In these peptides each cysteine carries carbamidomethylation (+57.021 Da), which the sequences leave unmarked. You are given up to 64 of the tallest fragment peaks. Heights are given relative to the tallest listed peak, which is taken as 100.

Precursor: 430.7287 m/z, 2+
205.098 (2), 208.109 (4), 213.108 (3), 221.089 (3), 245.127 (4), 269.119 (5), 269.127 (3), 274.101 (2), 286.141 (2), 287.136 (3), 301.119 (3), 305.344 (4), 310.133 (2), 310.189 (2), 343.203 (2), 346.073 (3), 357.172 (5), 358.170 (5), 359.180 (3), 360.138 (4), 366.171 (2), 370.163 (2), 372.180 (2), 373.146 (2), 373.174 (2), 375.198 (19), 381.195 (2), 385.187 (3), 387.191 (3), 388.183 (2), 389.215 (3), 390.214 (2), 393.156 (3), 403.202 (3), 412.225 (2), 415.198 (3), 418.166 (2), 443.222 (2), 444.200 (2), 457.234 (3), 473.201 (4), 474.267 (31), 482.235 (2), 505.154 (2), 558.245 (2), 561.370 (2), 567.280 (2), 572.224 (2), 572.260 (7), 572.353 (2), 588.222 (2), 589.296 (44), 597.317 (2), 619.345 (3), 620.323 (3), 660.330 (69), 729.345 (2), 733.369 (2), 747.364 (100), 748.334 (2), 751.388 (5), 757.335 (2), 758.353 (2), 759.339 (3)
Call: LSADVAER
Est. probability: 99%
Mods: none; Mass error: +3.4 ppm; Intensity explained: 67%; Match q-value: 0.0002; From protein: Organic solvent resistance transport system ATP-binding protein (CCNA_03810, A0A0H3CG33); Species: Caulobacter vibrioides; Residues the ladder does not order: A6-R8
Peak annotations: 375.198 is y3, 474.267 is y4, 589.296 is y5, 660.330 is y6, 747.364 is y7, 387.191 is b4, 287.136 is y2-NH3, 358.170 is y3-NH3, 729.345 is y7-H2O, 274.101 is internal SAD, 286.141 is internal ADV, 373.174 is internal SADV

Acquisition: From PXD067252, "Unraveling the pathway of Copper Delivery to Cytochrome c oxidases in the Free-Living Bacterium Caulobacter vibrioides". Organism: Caulobacter vibrioides NA1000. The protein sample was treated with trypsin for digestion. Instrument for these spectra: timsTOF Pro.